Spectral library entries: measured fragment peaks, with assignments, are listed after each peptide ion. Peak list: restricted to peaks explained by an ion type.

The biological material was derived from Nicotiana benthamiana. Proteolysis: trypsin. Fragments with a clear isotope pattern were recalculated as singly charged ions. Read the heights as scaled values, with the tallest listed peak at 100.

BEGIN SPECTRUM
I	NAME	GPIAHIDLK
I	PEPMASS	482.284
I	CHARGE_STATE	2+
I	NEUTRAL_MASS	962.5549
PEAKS
Mz 155.081 Int 100 (b2)
Mz 260.197 Int 93 (y2)
Mz 696.403 Int 88 (y6)
Mz 147.113 Int 79 (y1)
Mz 704.371 Int 68 (b7)
Mz 127.086 Int 64 (a2)
Mz 129.102 Int 61 (y1-H2O)
Mz 963.561 Int 59 (prec)
Mz 809.487 Int 48 (y7)
Mz 625.366 Int 41 (y5)
Mz 130.086 Int 38 (y1-NH3)
Mz 437.214 Int 24 (internal AHID)
Mz 268.165 Int 20 (b3)
Mz 906.540 Int 19 (y8)
Mz 366.177 Int 19 (internal HID)
Mz 488.308 Int 18 (y4)
Mz 476.262 Int 17 (b5)
Mz 110.071 Int 16 (immonium H)
Mz 375.223 Int 16 (y3)
Mz 817.458 Int 15 (b8)
Mz 589.347 Int 15 (b6)
Mz 322.187 Int 12 (internal IAH)
END SPECTRUM
Conf.: near certain, 99%